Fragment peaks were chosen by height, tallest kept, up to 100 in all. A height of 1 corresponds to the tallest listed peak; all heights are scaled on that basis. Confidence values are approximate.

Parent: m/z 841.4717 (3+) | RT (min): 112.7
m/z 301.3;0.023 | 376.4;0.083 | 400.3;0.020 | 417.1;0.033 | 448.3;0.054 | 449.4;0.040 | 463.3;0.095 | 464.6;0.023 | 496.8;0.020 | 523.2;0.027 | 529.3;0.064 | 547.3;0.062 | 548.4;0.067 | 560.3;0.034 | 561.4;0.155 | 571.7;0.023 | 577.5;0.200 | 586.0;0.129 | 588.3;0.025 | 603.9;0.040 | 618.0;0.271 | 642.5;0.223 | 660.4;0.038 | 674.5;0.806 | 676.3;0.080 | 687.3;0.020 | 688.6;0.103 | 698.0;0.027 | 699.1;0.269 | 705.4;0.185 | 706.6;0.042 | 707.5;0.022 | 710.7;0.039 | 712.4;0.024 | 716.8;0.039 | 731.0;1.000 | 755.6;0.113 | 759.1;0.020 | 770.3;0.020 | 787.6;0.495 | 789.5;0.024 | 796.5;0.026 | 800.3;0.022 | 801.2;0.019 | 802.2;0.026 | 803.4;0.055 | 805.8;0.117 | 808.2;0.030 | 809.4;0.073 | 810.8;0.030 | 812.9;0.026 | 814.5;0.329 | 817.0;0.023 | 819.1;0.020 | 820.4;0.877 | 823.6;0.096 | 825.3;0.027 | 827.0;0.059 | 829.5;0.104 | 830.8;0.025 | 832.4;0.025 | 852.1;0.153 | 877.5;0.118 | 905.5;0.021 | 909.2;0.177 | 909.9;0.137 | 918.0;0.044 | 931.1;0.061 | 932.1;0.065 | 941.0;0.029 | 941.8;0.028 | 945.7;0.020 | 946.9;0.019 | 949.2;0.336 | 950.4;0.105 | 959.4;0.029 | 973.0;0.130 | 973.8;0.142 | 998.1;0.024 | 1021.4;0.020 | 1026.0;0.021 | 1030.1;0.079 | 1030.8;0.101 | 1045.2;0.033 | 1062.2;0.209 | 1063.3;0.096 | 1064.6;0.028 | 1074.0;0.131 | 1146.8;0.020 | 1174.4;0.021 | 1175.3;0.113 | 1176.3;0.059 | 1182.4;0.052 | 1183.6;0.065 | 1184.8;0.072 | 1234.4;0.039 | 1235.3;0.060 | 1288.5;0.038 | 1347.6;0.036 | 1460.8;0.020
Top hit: (tmt)-K(tmt)M(ox)EEEILLLEDQNSK(tmt)
P(correct): 99%
Alternative assignments: none in contention
PTMs: a TMT 6/10/11-plex tag on the N-terminus, a TMT 6/10/11-plex tag on K1, oxidation on M2 and a TMT 6/10/11-plex tag on K15; Monoisotopic mass: 2521.3918 Da; Matched intensity: 57%; Backbone bonds with an ion: 10 of 14; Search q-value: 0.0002; Protein match: Myosin-10 (MYH10, P35580); Position in protein: 982-996; Protein's organism: Homo sapiens; Neutral mass: 2521.393 Da
Ion assignments: y1 376.4; y2 463.3; y4 705.4; y5 820.4; y6 949.2; y7 1062.2; y8 1175.3; y8 2+ 588.3; y9 1288.5; b5 2+ 561.4; b6 2+ 618.0; b7 1347.6; b7 2+ 674.5; b8 1460.8; b8 2+ 731.0; b9 2+ 787.6; b10 2+ 852.1; b11 2+ 909.2; b12 2+ 973.8; b13 2+ 1030.8; b14 2+ 1074.0; y4-H2O 687.3; y4 13C 706.6; y6 13C 950.4; y7 13C 1063.3; y8 13C 1176.3

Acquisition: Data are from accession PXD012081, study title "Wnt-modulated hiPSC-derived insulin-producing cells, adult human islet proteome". The sample was sourced from Homo sapiens. Sample conditions: run type: fraction series; material: hiPSC-derived pancreatic endocrine cells and adult pancreatic islets (mixed in TMT pool); extract: basic pH reversed-phase peptide fraction. Digested with trypsin. The instrument was Orbitrap Fusion, and the fragmentation method was CID. Expect fragment mass errors of up to 0.5 m/z.